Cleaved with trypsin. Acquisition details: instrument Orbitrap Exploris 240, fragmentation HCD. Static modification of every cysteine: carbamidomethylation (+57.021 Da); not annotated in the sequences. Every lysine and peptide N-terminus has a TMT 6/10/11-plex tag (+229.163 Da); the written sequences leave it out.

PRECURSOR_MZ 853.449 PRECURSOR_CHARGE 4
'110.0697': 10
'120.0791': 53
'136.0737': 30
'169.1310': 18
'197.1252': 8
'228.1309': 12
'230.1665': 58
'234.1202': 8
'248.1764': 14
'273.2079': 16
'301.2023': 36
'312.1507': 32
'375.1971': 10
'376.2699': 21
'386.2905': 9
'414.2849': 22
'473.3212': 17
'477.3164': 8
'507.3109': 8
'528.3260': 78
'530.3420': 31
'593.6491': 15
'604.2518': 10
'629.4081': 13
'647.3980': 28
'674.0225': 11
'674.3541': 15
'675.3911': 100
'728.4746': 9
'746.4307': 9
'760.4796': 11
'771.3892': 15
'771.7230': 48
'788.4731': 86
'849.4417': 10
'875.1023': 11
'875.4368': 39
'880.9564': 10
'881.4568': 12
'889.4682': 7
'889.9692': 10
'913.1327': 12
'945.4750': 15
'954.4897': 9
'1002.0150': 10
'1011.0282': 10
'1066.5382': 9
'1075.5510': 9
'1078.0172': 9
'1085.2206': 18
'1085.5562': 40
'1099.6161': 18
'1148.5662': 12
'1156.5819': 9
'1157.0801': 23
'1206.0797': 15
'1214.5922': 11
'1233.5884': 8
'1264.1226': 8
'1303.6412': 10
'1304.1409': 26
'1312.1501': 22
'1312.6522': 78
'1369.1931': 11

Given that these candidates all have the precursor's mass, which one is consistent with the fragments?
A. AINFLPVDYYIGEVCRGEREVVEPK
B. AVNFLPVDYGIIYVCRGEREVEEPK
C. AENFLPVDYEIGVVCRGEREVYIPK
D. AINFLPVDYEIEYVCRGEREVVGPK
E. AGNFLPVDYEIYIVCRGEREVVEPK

AINFLPVDYEIEYVCRGEREVVGPK, labeled D.

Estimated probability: 99%
Ions assigned:
Imm-F 120.0791
Imm-Y 136.0737
internal-PV-CO 169.1310
internal-PV 197.1252
internal-IN 228.1309
whole tag 230.1665
a1 273.2079
b1 301.2023
internal-PVD 312.1507
internal-INF 375.1971
y1 376.2699
a2 386.2905
b2 414.2849
y2 473.3212
y7^2 507.3109
b3 528.3260
y3 530.3420
internal-PVDYE 604.2518
y4 629.4081
a4 647.3980
y15^3 674.0225
y15^3+i 674.3541
b4 675.3911
y5 728.4746
a5 760.4796
y17^3 771.3892
b5 788.4731
y20^3 875.1023
y13-NH3^2 880.9564
y13-NH3^2+i 881.4568
y13^2 889.4682
y13^2+i 889.9692
y14-NH3^2 945.4750
y15-NH3^2 1002.0150
y16-NH3^2 1066.5382
b8 1099.6161
y17^2 1156.5819
y17^2+i 1157.0801
y20-NH3^2 1303.6412
y20-NH3^2+i 1304.1409
y20^2 1312.1501